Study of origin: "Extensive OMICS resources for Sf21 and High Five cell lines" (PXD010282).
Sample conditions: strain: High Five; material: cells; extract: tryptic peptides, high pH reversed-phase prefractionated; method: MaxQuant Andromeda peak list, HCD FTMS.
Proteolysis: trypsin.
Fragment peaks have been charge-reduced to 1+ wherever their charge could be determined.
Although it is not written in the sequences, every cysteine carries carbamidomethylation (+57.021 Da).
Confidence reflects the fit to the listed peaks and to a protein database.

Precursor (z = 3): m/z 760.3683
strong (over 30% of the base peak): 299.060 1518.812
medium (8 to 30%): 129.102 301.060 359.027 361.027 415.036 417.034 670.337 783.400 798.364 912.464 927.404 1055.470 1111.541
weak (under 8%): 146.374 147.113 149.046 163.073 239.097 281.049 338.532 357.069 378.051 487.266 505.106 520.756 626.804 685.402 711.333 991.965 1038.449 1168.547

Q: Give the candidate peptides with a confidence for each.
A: QRQQELEQALQESSQFSDK (prob. 0.99)

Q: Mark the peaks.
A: 129.102 y1-H2O, 147.113 y1, 520.756 b8^2, 670.337 b5, 711.333 y6, 783.400 b6, 798.364 y7, 912.464 b7, 927.404 y8, 1038.449 y9-NH3, 1055.470 y9, 1111.541 b9, 1168.547 y10

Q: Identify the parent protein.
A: Uncharacterized protein LOC118277469 isoform X1 (LOC118277469, A0A9R0EX24, Spodoptera frugiperda), residues 7629 to 7647 (shared; other genes: 2).